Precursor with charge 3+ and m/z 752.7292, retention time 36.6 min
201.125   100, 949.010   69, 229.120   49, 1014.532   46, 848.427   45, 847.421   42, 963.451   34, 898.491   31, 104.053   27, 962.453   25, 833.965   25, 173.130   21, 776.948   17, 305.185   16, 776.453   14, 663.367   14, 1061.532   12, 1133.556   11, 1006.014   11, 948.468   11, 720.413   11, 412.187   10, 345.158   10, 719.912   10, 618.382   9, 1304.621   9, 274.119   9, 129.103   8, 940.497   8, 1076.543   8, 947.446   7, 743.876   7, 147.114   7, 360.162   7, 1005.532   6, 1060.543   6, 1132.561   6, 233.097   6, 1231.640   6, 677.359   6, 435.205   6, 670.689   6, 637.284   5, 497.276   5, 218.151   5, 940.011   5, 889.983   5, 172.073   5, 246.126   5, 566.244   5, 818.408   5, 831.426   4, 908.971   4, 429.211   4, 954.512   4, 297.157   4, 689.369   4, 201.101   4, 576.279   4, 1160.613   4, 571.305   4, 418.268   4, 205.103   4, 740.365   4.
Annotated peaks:
y1 147.114
y2 218.151
y3 305.185
y4 418.268
y6 618.382
y10++ 571.305
y12++ 663.367
y13++ 719.912
y14++ 776.453
y15++ 833.965
y16++ 898.491
y17++ 949.010
y18++ 1014.532
b2 229.120
b3 360.162
y1-H2O 129.103
y16-NH3++ 889.983
y17-H2O++ 940.011
y17-NH3++ 940.497
y18-H2O++ 1005.532
y18-NH3++ 1006.014
a2 201.125
internal MT-CO 205.103
internal MT 233.097
imm M 104.053
y13++ 13C 720.413
Likeliest peptide: DLMTEDLIALRHDDSLLSAK 99%
Modified residues: none; Monoisotopic mass: 2255.1467 Da; Explained intensity: 57%; Bonds covered: 13 of 19; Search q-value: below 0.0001; Residues the ladder does not order: D1-L2, A9-L10, R11-D14, S15-L16
Probably co-isolated: SLGNGIDPLAMMER (2+, m/z 752.37): b5 429.211, y3 435.205, y4 566.244, y5 637.284, y7 847.421, y8 962.453, y10 1132.561

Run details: Sample conditions: material: cells; genotype: wild type; treatment: electron donor: ethanol; dose: 20 mM; medium: sulfate basal medium with cobalt and vitamin B12; time: mid-exponential phase. The digestion used trypsin. Instrument = Orbitrap Exploris 480; fragmentation = HCD.